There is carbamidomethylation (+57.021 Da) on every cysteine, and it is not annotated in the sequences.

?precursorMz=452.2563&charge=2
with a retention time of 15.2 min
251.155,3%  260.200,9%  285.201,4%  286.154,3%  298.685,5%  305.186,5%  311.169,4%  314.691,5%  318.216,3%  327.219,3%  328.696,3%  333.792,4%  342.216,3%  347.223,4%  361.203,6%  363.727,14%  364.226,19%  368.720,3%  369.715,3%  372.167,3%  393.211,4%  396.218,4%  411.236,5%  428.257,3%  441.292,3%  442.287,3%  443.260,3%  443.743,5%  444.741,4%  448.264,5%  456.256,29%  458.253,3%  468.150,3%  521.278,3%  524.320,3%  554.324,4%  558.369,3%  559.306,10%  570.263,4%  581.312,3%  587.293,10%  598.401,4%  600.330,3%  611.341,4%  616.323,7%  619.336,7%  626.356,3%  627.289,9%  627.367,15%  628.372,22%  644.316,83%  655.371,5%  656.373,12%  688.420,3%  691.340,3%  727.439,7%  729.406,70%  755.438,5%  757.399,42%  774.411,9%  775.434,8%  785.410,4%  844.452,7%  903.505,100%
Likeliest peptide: RVAEMGLK
Posterior probability: 0.95
Could also be: nothing close
Modified residues: none; Calculated mass: 902.5008 Da; Precursor mass error: -3.0 ppm; Matched intensity: 60%; Cleavages seen: 5 of 7; Protein match: Pyridoxine/pyridoxamine 5'-phosphate oxidase (pdxH, B8H292); Protein positions: 163-170; Organism: Caulobacter vibrioides; Order taken from the database: R1-A3
Ions assigned:
260.200 y2
448.264 y4
327.219 b3
456.256 b4
587.293 b5
644.316 b6
757.399 b7
729.406 y7-H2O
570.263 b5-NH3
627.289 b6-NH3
559.306 a5
616.323 a6
443.260 p-H2O^2+
443.743 p-NH3^2+
903.505 p

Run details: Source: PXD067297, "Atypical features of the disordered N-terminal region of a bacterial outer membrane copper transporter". Taxonomy: Caulobacter vibrioides NA1000. Conditions of this sample: strain: NA1000; medium: PYE. The sample was digested using trypsin. Data were collected on timsTOF Pro.